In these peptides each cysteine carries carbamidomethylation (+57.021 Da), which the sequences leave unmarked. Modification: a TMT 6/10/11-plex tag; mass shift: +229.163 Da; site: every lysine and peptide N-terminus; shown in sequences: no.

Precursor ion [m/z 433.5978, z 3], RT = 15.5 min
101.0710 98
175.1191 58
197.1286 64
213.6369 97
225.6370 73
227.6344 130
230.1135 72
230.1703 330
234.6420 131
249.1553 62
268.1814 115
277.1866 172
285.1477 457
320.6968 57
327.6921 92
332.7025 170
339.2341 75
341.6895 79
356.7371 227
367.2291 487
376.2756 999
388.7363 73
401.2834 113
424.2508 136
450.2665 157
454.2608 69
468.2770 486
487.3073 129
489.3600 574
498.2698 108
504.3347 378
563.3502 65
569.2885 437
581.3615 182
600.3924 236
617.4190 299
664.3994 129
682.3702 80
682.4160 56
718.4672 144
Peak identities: 376.2756 y1, 285.1477 b3^2, 569.2885 b3, 504.3347 y2, 230.1703 cleaved tag, 617.4190 y3, 600.3924 y3-NH3, 227.6344 b2^2, 487.3073 y2-NH3, 101.0710 immonium Q, 682.3702 b4, 341.6895 b4^2, 454.2608 b2
Proposed peptide: SHDLIQK [secure, 98%]
Precursor mass error: -3.4 ppm; Intensity explained: 47%; Backbone bonds with an ion: 5 of 6; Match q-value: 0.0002; Species: Homo sapiens; Neutral mass: 1297.772 Da; Order taken from the database: S1-H2

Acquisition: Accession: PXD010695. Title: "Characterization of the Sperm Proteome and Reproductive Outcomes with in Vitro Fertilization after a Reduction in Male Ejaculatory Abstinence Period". organism=Homo sapiens. Experimental condition: material: sperm from semen; clinical group: normal. Digestion of the proteins employed trypsin. Instrument: Orbitrap Fusion, HCD.